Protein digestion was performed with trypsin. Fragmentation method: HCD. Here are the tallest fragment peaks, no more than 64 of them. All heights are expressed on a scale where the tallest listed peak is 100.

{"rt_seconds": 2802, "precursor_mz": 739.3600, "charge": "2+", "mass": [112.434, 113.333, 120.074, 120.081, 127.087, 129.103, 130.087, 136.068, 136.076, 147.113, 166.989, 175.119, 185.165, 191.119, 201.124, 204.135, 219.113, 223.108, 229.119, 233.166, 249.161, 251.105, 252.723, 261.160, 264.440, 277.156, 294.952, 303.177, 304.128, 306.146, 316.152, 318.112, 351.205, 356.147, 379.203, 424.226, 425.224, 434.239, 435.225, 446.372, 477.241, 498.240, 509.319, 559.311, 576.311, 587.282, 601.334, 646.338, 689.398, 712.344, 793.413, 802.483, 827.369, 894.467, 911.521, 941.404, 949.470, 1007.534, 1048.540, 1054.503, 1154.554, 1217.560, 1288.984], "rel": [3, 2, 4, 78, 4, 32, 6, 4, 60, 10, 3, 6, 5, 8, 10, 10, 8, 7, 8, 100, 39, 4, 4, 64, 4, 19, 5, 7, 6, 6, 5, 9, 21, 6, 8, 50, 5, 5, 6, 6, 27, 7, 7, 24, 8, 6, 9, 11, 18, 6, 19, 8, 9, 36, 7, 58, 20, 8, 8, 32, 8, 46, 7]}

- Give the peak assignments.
    147.113 y1 +K
  204.135 y2 +G
  351.205 y3 +F
  498.240 y4 +M[+15.9949]
  712.344 y6 +DV
  827.369 y7 +D
  941.404 y8 +N
  1054.503 y9 +L
  1217.560 y10 +Y
  261.160 b2 +FI
  424.226 b3 +Y
  129.103 y1-H2O
  130.087 y1-NH3
  233.166 a2
  249.161 IY-CO internal
  277.156 IY internal
  120.081 F immonium
  136.076 Y immonium

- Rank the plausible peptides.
  FIYLNDDVM[+15.9949]FGK, 0.99

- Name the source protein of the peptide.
  N-acetylglucosamine-1-phosphotransferase subunits alpha/beta (GNPTAB, Q3T906), residues 402 to 413.

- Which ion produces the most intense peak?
  m/z 233.166: a2, the first 2 residues (FI), charge 1+, minus CO.

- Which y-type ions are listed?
  y1, y2, y3, y4, y6, y7, y8, y9 and y10.